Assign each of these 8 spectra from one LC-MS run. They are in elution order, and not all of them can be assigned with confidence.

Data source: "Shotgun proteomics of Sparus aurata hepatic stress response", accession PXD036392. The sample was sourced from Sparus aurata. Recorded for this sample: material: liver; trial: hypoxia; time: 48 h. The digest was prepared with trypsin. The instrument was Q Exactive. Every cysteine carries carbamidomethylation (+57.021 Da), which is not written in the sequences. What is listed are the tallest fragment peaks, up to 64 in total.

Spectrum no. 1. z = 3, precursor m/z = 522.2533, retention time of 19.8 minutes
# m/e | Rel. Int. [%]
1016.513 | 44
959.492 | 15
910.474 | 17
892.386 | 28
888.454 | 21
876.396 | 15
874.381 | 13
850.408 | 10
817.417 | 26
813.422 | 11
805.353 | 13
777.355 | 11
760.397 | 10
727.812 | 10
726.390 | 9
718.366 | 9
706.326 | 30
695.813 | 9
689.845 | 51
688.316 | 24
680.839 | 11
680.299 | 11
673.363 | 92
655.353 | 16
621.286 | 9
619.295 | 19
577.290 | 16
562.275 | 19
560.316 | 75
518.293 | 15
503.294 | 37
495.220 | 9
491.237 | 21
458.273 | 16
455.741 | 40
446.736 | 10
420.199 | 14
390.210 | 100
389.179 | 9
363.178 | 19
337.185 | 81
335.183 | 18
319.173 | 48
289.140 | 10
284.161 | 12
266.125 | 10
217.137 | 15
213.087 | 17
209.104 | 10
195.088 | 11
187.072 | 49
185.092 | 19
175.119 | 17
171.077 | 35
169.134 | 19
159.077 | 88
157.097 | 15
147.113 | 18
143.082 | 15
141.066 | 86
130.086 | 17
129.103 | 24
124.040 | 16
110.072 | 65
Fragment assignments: 110.07 -> imm H, 143.08 -> AA internal, 159.08 -> a(2), 171.08 -> P[Oxidation]G internal, 175.12 -> y(1), 187.07 -> b(2), 195.09 -> HG internal, 209.10 -> AH internal, 266.13 -> GAH internal, 284.16 -> P[Oxidation]GL internal, 319.17 -> y(3), 337.19 -> y(7)^2, 363.18 -> PGAH internal, 390.21 -> y(4), 420.20 -> PGAHG internal, 491.24 -> PGAHGA internal, 503.29 -> y(5), 560.32 -> y(6), 577.29 -> y(13)^2, 655.35 -> y(7)-H2O, 673.36 -> y(7), 680.84 -> y(16)-H2O^2, 689.85 -> y(16)^2, 760.40 -> y(8), 805.35 -> b(10), 817.42 -> y(9), 874.38 -> b(11)-H2O, 888.45 -> y(10), 892.39 -> b(11), 959.49 -> y(11), 1016.51 -> y(12)
Putative peptide: GEPGAHGAAGSP[Oxidation]GLAGSR
Probability correct: 75%
Next best: something else (25%)

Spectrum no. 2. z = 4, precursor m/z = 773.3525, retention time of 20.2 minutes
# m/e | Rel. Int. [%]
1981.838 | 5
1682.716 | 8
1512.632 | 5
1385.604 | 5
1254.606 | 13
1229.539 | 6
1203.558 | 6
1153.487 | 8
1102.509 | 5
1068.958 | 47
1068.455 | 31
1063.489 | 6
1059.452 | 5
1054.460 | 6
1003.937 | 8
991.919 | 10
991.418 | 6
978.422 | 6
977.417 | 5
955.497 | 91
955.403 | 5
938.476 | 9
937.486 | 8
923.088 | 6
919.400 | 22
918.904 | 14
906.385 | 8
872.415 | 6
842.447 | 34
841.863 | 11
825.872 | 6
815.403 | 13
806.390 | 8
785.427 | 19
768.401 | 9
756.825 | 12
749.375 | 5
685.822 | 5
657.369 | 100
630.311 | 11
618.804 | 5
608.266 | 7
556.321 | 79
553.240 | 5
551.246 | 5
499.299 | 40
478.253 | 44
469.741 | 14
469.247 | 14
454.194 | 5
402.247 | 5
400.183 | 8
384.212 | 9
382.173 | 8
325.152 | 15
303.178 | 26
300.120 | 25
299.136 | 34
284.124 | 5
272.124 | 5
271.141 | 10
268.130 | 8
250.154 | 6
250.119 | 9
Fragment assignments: 250.12 -> b(3)-H2O, 250.15 -> y(5)^2, 268.13 -> b(3), 284.12 -> P[Oxidation]GP[Oxidation] internal, 299.14 -> P[Oxidation]GQ internal, 300.12 -> GEP[Oxidation] internal, 303.18 -> y(3), 325.15 -> b(4), 384.21 -> y(8)-H2O^2, 400.18 -> P[Oxidation]GQT internal, 402.25 -> y(4), 454.19 -> P[Oxidation]GP[Oxidation]P[Oxidation]G internal, 469.25 -> y(10)-H2O^2, 469.74 -> y(10)-NH3^2, 478.25 -> y(10)^2, 499.30 -> y(5), 551.25 -> b(6), 556.32 -> y(6), 608.27 -> b(7), 618.80 -> y(13)-H2O^2, 657.37 -> y(7), 768.40 -> y(8)-NH3, 785.43 -> y(8), 825.87 -> b(18)^2, 842.45 -> y(9), 918.90 -> b(20)^2, 919.40 -> b(20)^2+i, 937.49 -> y(10)-H2O, 938.48 -> y(10)-NH3, 955.50 -> y(10), 1003.94 -> b(22)^2, 1059.45 -> b(23)-H2O^2, 1068.46 -> b(23)^2, 1068.96 -> b(23)^2+i, 1153.49 -> b(25)^2, 1254.61 -> y(13), 1385.60 -> b(15)
Putative peptide: GPP[Oxidation]GP[Oxidation]P[Oxidation]GP[Oxidation]PGSQGHTGHAGEP[Oxidation]GEP[Oxidation]GQTGPVGAR
Probability correct: 35%
Next best: GP[Oxidation]PGP[Oxidation]P[Oxidation]GPP[Oxidation]GSQGHTGHAGEP[Oxidation]GEP[Oxidation]GQTGPVGAR (35%); something else (30%)

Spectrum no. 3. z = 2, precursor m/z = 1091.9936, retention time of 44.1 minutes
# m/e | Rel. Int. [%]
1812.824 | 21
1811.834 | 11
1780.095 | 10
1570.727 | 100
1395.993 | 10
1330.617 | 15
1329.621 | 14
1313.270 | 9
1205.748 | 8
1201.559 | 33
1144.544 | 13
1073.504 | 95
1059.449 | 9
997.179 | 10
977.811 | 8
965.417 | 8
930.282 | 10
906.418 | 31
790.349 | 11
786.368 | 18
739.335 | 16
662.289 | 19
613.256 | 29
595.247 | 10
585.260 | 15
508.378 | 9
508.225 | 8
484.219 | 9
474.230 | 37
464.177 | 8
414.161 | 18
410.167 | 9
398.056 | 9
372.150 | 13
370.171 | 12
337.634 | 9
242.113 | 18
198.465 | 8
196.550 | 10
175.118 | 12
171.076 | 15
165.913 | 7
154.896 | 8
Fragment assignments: 171.08 -> P[Oxidation]G internal, 175.12 -> y(1), 242.11 -> GAP[Oxidation] internal, 370.17 -> P[Oxidation]GAQ internal, 372.15 -> b(5), 474.23 -> y(4), 585.26 -> a(8), 595.25 -> b(8)-H2O, 613.26 -> b(8), 662.29 -> y(6), 790.35 -> y(7), 906.42 -> y(19)^2, 1073.50 -> y(10), 1144.54 -> y(11), 1201.56 -> y(12), 1329.62 -> y(13), 1330.62 -> y(13)+i, 1570.73 -> y(16), 1811.83 -> y(19), 1812.82 -> y(19)+i
Putative peptide: GDAGAP[Oxidation]GAP[Oxidation]GAQGAP[Oxidation]GLQGMP[Oxidation]GER
Probability correct: 40%
Next best: something else (60%)

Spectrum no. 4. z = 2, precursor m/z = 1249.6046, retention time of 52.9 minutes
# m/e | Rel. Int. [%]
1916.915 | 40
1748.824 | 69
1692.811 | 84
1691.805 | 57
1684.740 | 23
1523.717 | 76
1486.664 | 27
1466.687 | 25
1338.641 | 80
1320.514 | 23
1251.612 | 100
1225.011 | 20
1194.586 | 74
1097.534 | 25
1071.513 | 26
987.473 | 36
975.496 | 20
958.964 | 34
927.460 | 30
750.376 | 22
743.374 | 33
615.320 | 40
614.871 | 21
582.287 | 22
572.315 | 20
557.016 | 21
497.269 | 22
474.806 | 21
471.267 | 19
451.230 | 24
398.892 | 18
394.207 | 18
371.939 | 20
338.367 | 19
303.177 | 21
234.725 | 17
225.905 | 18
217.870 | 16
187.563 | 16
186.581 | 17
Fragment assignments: 303.18 -> y(3), 394.21 -> PAGPA internal, 451.23 -> PAGPAG internal, 471.27 -> y(5), 582.29 -> b(7), 615.32 -> y(7), 743.37 -> y(9), 750.38 -> b(9), 927.46 -> y(11), 958.96 -> y(23)^2, 975.50 -> b(12), 987.47 -> y(24)^2, 1071.51 -> y(26)^2, 1097.53 -> y(13), 1194.59 -> y(14), 1251.61 -> y(15), 1338.64 -> y(16), 1466.69 -> y(17), 1523.72 -> y(18), 1691.81 -> y(20), 1692.81 -> y(20)+i, 1748.82 -> y(21), 1916.92 -> y(23)
Putative peptide: GELGPAGPAGPAGQSGPP[Oxidation]GPSGASGPAGAR
Probability correct: 70%
Next best: something else (30%)

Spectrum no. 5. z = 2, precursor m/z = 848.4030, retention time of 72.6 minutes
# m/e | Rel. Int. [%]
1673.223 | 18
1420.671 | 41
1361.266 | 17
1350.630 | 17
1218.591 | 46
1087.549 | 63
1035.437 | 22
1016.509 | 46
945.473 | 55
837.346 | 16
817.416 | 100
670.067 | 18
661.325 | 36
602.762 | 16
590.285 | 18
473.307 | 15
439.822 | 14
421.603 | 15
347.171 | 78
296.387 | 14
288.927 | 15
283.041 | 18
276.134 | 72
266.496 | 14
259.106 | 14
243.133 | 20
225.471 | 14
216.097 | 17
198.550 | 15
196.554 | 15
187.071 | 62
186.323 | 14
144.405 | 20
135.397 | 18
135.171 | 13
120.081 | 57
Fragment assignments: 120.08 -> imm F, 259.11 -> b(2)-NH3, 276.13 -> b(2), 347.17 -> b(3), 590.29 -> y(5), 661.33 -> y(6), 817.42 -> y(8), 945.47 -> y(9), 1016.51 -> y(10), 1087.55 -> y(11), 1218.59 -> y(12), 1420.67 -> y(14)
Putative peptide: FQAMMAAQGVANETAR
Probability correct: 75%
Next best: something else (25%)

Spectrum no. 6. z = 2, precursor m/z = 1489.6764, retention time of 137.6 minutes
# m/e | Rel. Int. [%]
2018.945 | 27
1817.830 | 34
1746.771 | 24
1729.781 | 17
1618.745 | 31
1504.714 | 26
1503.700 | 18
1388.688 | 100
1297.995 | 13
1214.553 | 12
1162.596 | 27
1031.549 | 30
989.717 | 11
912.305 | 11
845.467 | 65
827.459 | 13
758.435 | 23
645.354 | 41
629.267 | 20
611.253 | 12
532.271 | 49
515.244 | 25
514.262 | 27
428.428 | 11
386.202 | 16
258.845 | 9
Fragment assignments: 386.20 -> y(3)-H2O, 514.26 -> y(4)-H2O, 515.24 -> y(4)-NH3, 532.27 -> y(4), 629.27 -> b(7)-H2O, 645.35 -> y(5), 758.44 -> y(6), 827.46 -> y(7)-H2O, 845.47 -> y(7), 1031.55 -> y(8), 1162.60 -> y(9), 1214.55 -> b(13)-H2O, 1388.69 -> y(11), 1503.70 -> y(12), 1504.71 -> y(12)+i, 1618.75 -> y(13), 1729.78 -> y(14)-NH3, 1746.77 -> y(14), 1817.83 -> y(15)
Putative peptide: SSAGGWTGQESLAQDDPEMWSLLQQEK
Probability correct: 90%

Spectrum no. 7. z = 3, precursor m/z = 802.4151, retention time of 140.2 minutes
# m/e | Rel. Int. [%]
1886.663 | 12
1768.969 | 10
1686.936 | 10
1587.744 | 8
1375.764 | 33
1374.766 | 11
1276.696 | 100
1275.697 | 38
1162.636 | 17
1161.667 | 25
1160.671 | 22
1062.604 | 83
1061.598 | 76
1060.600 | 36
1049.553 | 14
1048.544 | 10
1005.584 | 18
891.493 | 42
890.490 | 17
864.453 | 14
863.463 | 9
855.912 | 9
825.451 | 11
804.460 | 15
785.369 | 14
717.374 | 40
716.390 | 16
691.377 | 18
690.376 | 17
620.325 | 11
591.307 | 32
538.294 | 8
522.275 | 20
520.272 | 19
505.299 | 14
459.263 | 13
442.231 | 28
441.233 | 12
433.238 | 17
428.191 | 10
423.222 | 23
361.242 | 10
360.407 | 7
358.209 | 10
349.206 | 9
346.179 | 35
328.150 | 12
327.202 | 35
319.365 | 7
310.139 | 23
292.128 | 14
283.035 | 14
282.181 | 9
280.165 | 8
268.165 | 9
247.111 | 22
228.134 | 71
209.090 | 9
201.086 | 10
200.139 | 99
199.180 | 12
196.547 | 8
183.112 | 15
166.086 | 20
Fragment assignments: 183.11 -> b(2)-CH4SO, 247.11 -> b(2), 282.18 -> b(3)-CH4SO, 346.18 -> b(3), 349.21 -> y(3), 459.26 -> b(4), 505.30 -> y(5), 620.33 -> y(6), 717.37 -> y(7), 825.45 -> b(8)-H2O, 864.45 -> y(8)
Putative peptide: VM[Oxidation]VIPSLSEAEAANLFPN[Deamidated]GVTTK
Probability correct: 90%

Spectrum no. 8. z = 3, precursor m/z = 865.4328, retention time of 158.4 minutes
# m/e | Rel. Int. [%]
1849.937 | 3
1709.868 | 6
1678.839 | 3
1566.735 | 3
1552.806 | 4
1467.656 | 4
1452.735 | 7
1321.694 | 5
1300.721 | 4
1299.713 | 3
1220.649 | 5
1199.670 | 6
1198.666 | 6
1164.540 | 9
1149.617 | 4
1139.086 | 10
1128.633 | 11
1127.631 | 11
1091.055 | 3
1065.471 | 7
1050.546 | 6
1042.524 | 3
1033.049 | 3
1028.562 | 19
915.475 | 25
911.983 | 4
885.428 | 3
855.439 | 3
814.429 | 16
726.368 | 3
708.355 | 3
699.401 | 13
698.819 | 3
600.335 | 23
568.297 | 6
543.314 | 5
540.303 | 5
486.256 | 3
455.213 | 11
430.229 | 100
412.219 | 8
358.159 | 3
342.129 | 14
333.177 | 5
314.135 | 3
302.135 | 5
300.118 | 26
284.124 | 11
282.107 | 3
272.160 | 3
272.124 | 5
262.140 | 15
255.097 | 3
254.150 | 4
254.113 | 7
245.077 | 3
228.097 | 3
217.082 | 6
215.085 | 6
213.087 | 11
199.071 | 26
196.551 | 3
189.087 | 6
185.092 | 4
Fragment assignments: none
Putative peptide: not identified